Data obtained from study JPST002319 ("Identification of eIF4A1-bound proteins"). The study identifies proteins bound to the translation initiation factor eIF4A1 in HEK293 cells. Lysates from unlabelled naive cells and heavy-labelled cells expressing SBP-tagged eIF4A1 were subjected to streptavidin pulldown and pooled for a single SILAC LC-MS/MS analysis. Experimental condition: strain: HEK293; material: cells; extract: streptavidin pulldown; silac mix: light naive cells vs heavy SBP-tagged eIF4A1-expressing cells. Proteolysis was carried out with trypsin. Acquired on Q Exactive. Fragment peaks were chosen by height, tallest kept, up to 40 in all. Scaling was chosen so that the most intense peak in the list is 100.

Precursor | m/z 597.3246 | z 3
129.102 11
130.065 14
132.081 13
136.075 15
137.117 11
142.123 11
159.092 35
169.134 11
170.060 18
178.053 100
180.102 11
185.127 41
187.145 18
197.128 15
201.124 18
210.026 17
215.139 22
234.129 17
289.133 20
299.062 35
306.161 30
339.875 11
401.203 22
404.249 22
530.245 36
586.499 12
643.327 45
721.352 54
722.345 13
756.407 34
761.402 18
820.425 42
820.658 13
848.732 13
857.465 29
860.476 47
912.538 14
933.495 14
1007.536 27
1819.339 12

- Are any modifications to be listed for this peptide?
  The answer is yes: a heavy SILAC label on R4 and a heavy SILAC label on R16.

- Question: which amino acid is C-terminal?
  R, arginine.

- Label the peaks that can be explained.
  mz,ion
185.13,y1
401.20,y3
530.25,y4
643.33,y5
756.41,y6
857.47,y7
721.35,b7
820.43,b8
933.50,b9

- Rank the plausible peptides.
  GPVR[Label:13C(6)15N(4)]EGDVLTLLESER[Label:13C(6)15N(4)] - 0.99

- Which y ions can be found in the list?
  y1, y3, y4, y5, y6 and y7.

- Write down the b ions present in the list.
  b7, b8 and b9.

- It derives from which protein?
  Small ribosomal subunit protein eS28 (RPS28, P62857), residues 48 to 63.